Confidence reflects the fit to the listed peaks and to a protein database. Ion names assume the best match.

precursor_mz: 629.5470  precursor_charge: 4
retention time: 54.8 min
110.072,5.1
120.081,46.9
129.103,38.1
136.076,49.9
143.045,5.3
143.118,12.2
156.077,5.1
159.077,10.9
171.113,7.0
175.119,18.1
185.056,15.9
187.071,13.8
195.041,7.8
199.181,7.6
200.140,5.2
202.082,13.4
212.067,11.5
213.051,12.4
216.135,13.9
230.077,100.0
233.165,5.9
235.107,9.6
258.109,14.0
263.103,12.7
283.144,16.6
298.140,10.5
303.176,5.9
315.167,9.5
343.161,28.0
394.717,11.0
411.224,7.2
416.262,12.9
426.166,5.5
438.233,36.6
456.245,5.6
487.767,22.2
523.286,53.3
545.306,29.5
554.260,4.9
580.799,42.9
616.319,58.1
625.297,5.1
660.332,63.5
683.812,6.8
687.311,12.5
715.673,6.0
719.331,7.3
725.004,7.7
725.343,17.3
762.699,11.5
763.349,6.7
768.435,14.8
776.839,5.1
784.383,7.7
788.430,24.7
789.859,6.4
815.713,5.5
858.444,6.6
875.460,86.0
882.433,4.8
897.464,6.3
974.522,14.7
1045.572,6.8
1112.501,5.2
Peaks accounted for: {"175.119": "y1 +R", "303.176": "y2 +Q", "416.262": "y3 +L", "545.306": "y4 +E", "660.332": "y5 +D", "788.430": "y6 +K", "394.717": "y6++", "875.460": "y7 +S", "438.233": "y7++", "974.522": "y8 +V", "487.767": "y8++", "1045.572": "y9 +A", "523.286": "y9++", "580.799": "y10++ +D", "616.319": "y11++ +A", "554.260": "b9-NH3++", "625.297": "prec-NH3++++", "143.118": "AV-CO internal", "159.077": "DA-CO internal", "171.113": "AV internal", "187.071": "DA internal", "216.135": "SK internal", "235.107": "FD-CO internal", "258.109": "ADA internal", "263.103": "FD internal", "426.166": "YFD internal", "120.081": "imm. F", "136.076": "imm. Y"}
Candidate: (ac)-DTLQKYFDAC(cam)ADAVSKDELQR - high, 99%
Mass error: -4.3 ppm | Organism: Homo sapiens | Stretches of unproven order: D1-C10

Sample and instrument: The sample under study is from Homo sapiens. Fragmentation was carried out by HCD.